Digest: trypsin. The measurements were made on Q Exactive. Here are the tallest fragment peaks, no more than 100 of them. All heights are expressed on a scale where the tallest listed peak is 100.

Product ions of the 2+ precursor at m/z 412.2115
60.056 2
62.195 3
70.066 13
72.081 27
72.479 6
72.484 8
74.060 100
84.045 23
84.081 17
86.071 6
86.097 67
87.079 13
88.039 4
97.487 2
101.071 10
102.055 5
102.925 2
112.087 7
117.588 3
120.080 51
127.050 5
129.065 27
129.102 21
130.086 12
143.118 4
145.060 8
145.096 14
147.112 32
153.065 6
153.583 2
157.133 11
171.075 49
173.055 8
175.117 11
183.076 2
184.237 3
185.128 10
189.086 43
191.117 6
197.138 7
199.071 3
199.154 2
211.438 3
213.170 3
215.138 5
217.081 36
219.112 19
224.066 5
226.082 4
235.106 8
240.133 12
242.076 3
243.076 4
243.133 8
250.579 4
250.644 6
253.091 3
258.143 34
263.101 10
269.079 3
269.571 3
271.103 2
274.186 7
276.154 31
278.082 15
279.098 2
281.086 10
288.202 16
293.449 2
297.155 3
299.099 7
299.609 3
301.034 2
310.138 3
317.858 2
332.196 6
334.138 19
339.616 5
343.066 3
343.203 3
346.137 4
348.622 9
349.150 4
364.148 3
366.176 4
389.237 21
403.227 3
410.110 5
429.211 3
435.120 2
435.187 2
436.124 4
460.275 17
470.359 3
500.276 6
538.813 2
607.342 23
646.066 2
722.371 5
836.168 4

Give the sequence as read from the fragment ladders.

From precursor m/z 412.2115 and charge 2+, the neutral mass comes to 822.408 Da.

y fragments, read from the C-terminus, starting with one water and one proton (19.018):
y1 147.112: +128.094 = K
y2 276.154: +129.042 = E
y3 389.237: +113.083 = L/I
y4 460.275: +71.038 = A
y5 607.342: +147.067 = F
y6 722.371: +115.029 = D
Step from the final y ion to the whole peptide (MH+): 101.04 = T

From a start of one proton (1.007), the b ions read from the N-terminal end:
b2 217.081: +216.074 = a mass that would fit C + L/I, or D + T, or E + S
b3 364.148: +147.067 = F
b4 435.187: +71.039 = A
Step from the final b ion to the whole peptide (MH+ - H2O): 370.22 = an unresolved gap

TDFAIEK matches; calculated mass 822.412 Da. The mass differences alone cannot distinguish L from I.

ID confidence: 99%
Fragment matches:
74.060 a1+
84.045 E-H2O immonium
84.081 K-NH3 immonium
86.097 L/I immonium
88.039 D immonium
102.055 E immonium
120.080 F immonium
129.102 y1-H2O+
130.086 y1-NH3+
147.112 y1+
157.133 int AI-CO
185.128 int AI
189.086 a2+
191.117 int FA-CO
199.071 b2-H2O+
215.138 int IE-CO
217.081 b2+
219.112 int FA
235.106 int DF-CO
243.133 int IE
258.143 y2-H2O+
263.101 int DF
276.154 y2+
332.196 int FAI
334.138 int DFA
346.137 b3-H2O+
364.148 b3+
389.237 y3+
435.187 b4+
460.275 y4+
607.342 y5+
722.371 y6+